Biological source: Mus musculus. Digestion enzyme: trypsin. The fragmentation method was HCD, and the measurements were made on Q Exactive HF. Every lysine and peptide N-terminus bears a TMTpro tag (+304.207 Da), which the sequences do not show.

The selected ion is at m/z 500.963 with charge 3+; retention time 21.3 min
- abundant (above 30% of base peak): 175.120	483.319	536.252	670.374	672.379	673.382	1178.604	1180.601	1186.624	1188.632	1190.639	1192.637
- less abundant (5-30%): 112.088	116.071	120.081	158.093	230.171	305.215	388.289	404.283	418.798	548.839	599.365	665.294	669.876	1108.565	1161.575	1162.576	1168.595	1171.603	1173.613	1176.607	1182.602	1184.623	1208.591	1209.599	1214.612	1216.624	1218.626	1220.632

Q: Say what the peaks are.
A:
mz,ion
175.120,y1 +R
536.252,y4 +MTE
665.294,y5 +E
404.283,b1 +V
418.798,b2^2 +K
483.319,b3^2 +E
548.839,b4^2 +M
599.365,b5^2 +T
158.093,y1-NH3
112.088,immonium R-NH3
305.215,whole tag

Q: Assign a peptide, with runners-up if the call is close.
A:
1. VKEMTER (confidence 0.99)

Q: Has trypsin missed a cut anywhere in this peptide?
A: Yes; the enzyme missed 1, after K2.

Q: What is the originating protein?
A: Myosin-6 (Myh6, Q02566), residues 921 to 927; number of other genes with the same peptide: 1.

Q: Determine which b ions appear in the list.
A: b1, b2, b3, b4 and b5.

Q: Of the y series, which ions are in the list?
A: y1, y4 and y5.